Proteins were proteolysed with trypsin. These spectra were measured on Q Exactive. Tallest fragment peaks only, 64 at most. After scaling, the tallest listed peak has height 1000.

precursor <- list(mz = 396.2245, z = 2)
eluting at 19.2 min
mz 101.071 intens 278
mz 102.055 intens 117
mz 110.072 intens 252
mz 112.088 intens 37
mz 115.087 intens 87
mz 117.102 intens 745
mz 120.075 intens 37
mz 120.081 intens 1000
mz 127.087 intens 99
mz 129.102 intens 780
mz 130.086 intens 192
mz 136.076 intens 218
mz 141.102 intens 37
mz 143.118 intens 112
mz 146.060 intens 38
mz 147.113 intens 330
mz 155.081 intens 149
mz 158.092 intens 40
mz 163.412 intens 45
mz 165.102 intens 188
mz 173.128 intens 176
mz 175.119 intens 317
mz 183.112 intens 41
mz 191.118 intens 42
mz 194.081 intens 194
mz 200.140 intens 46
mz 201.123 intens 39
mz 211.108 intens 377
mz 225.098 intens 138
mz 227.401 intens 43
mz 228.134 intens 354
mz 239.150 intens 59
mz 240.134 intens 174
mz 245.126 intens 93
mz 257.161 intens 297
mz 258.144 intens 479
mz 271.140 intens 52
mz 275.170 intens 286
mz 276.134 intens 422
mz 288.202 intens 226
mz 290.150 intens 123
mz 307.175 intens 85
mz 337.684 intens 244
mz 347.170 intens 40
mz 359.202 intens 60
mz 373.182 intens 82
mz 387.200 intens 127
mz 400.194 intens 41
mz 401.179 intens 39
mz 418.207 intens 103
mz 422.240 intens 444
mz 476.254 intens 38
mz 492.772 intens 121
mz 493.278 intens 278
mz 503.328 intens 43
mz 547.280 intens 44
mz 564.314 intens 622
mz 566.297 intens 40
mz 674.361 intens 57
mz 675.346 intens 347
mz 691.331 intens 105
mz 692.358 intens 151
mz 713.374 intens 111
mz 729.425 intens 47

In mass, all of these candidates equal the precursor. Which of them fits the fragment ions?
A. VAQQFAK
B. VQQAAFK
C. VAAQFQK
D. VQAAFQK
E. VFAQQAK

The peptide is VQAAFQK (D). b and y ions matched to peaks: 2 for A, 3 for B, 3 for C, 6 for D and 1 for E.

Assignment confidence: firm, 99%
Peak assignments:
m/z 101.071: immonium Q
m/z 120.081: immonium F
m/z 129.102: y1-H2O
m/z 130.086: y1-NH3
m/z 147.113: y1
m/z 200.140: a2
m/z 211.108: b2-NH3
m/z 228.134: b2
m/z 257.161: y2-H2O
m/z 258.144: y2-NH3
m/z 271.140: int. QAA
m/z 275.170: y2
m/z 276.134: int. FQ
m/z 290.150: int. AAF
m/z 347.170: int. AFQ
m/z 418.207: int. QAAF
m/z 422.240: y3
m/z 476.254: y4-NH3
m/z 493.278: y4
m/z 564.314: y5
m/z 675.346: y6-NH3